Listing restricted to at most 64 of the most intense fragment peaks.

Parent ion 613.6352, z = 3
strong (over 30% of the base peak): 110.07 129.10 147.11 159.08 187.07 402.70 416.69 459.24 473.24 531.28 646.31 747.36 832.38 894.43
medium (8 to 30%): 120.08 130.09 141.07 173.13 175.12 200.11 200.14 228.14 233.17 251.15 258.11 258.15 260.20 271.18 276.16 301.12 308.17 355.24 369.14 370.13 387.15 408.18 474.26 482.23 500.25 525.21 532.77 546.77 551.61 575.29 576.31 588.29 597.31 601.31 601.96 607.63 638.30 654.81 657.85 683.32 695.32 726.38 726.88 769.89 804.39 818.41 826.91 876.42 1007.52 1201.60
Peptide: DANSHLGHLFTDGPTEK - confident, 99%
Modified residues: none | Molecular formula: C79H119N23O28 | Precursor mass error: +13.2 ppm | Bond coverage: 15 of 16 | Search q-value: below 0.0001 | Observed mass: 1837.884 Da | Order taken from the database: P14-T15
Peak annotations:
m/z 416.69: b8^2
m/z 894.43: y8
m/z 747.36: y7
m/z 531.28: y5
m/z 159.08: a2
m/z 832.38: b8
m/z 129.10: y1-H2O
m/z 147.11: y1
m/z 473.24: b9^2
m/z 646.31: y6
m/z 187.07: b2
m/z 110.07: imm. H
m/z 120.08: imm. F
m/z 769.89: y14^2
m/z 1007.52: y9
m/z 826.91: y15^2
m/z 130.09: y1-NH3
m/z 607.63: p-H2O^3
m/z 726.88: y13^2 13C
m/z 726.38: y13^2
m/z 804.39: a8
m/z 654.81: b12^2
m/z 657.85: y12^2
m/z 695.32: b7
m/z 551.61: y15^3
m/z 474.26: y4
m/z 575.29: y16^3
m/z 1201.60: y11
m/z 258.15: y2-H2O
m/z 546.77: b10^2
m/z 601.31: y11^2
m/z 276.16: y2
m/z 301.12: b3
m/z 818.41: y15-NH3^2
m/z 251.15: internal HL
m/z 408.18: b8-NH3^2
m/z 638.30: b6
m/z 525.21: b5
m/z 308.17: internal HLG
m/z 683.32: b13^2
m/z 588.29: b11-H2O^2
m/z 876.42: y8-H2O

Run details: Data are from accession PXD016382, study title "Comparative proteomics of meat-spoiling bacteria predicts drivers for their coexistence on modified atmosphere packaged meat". Conditions of this sample: material: bacterial cells; medium: meat simulation medium; time: exponential growth phase. Cleaved with trypsin. Note that the data were acquired on Q Exactive HF-X with HCD fragmentation.